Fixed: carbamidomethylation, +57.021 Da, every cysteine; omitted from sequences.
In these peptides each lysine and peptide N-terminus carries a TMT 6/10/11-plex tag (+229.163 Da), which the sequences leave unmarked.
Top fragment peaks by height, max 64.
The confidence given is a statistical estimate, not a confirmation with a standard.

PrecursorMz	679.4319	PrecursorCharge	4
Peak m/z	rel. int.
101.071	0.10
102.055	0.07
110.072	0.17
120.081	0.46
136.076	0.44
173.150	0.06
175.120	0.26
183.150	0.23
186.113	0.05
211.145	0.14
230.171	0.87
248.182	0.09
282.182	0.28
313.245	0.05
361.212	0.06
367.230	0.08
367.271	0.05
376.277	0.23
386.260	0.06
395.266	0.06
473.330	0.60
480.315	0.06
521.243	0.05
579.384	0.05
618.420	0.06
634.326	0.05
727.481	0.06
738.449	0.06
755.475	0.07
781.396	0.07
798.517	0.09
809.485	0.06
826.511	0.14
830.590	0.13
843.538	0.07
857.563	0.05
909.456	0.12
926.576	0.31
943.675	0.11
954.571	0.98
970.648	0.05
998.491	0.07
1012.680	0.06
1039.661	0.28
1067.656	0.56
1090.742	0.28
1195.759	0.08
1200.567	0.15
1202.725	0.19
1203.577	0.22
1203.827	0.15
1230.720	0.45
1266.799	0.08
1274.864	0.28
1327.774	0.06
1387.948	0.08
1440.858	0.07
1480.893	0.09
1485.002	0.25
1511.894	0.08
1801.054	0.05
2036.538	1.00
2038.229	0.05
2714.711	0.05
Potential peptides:
1. RLQQAQLYPIAIFIKPK [near certain, 99%]
Calculated monoisotopic mass: 2713.6979 Da; Error: +0.2 ppm; Explained intensity: 71%; Cleavages seen: 13 of 16; Protein match: Disks large homolog 3 (DLG3, Q92796); Organism: Homo sapiens; Measured neutral mass: 2713.698 Da
Labelled peaks:
101.071 → imm(Q)
120.081 → imm(F)
136.076 → imm(Y)
183.150 → int. PI-CO
211.145 → int. PI
230.171 → tag ion
282.182 → int. PIA
376.277 → y1
395.266 → int. PIAI
473.330 → y2
618.420 → int. FIK
727.481 → a4
738.449 → b4-NH3
755.475 → b4
798.517 → a5
809.485 → b5-NH3
826.511 → b5
830.590 → y3
926.576 → a6
943.675 → y4
954.571 → b6
1039.661 → a7
1067.656 → b7
1090.742 → y5
1202.725 → a8
1203.827 → y6
1230.720 → b8
1274.864 → y7
1327.774 → b9
1387.948 → y8
1440.858 → b10
1485.002 → y9
1511.894 → b11
2714.711 → p

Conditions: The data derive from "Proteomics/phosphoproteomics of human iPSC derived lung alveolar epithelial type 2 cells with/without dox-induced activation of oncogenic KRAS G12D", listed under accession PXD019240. This one is from Homo sapiens. Sample conditions: strain: iPSC line with NKX2-1 GFP and SFTPC tdTomato reporters; material: iPSC-derived alveolar epithelial type 2 cells; genotype: doxycycline-inducible KRAS G12D in AAVS1; extract: whole proteome; tmt mix: doxycycline vs vehicle. Enzymatic digestion was performed using trypsin. Instrument used: Q Exactive HF-X. Fragment m/z values are singly charged equivalents where a charge could be assigned, and as recorded otherwise.